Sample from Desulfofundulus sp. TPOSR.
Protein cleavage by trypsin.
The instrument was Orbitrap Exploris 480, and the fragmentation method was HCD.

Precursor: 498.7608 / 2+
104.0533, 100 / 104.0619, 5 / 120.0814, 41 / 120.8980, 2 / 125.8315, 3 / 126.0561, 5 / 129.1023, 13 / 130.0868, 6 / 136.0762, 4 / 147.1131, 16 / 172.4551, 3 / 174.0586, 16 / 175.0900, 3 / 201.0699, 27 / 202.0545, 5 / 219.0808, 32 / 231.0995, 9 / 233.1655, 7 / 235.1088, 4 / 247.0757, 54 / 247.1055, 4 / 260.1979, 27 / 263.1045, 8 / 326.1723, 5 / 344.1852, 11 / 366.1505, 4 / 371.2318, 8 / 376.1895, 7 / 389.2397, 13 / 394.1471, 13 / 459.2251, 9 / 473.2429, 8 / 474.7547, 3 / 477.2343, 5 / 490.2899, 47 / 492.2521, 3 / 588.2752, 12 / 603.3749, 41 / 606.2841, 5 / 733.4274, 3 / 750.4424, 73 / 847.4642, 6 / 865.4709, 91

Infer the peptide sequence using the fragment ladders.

Given a precursor m/z of 498.7608 and a charge of 2+, the neutral mass equals 995.507 Da.

y series from the C-terminal end, starting value H2O + H+ (19.018):
y1 147.1131: +128.0953 = K
y2 260.1979: +113.0848 = L/I
y3 389.2397: +129.0418 = E
y4 490.2899: +101.0502 = T
y5 603.3749: +113.0850 = L/I
y6 750.4424: +147.0675 = F
y7 865.4709: +115.0285 = D
From the end of the y ladder to the whole peptide (MH+): 131.04 = M

b-ion series, N-terminus onward, starting at 1.007 (a proton):
b2 247.0757: +246.0684 = a mass that would fit D + M
b3 394.1471: +147.0714 = F

MDFLTELK, calculated mass 995.500 Da, is the peptide that was matched. The mass differences alone cannot distinguish L from I.

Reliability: near certain, 99%
Peak annotations: 147.1131 [y1] | 260.1979 [y2] | 389.2397 [y3] | 490.2899 [y4] | 603.3749 [y5] | 750.4424 [y6] | 865.4709 [y7] | 247.0757 [b2] | 394.1471 [b3] | 129.1023 [y1-H2O] | 130.0868 [y1-NH3] | 371.2318 [y3-H2O] | 847.4642 [y7-H2O] | 219.0808 [a2] | 366.1505 [a3] | 231.0995 [internal TE] | 235.1088 [internal DF-CO] | 263.1045 [internal DF] | 326.1723 [internal LTE-H2O] | 344.1852 [internal LTE] | 376.1895 [internal DFL] | 477.2343 [internal DFLT] | 104.0533 [immonium M] | 120.0814 [immonium F]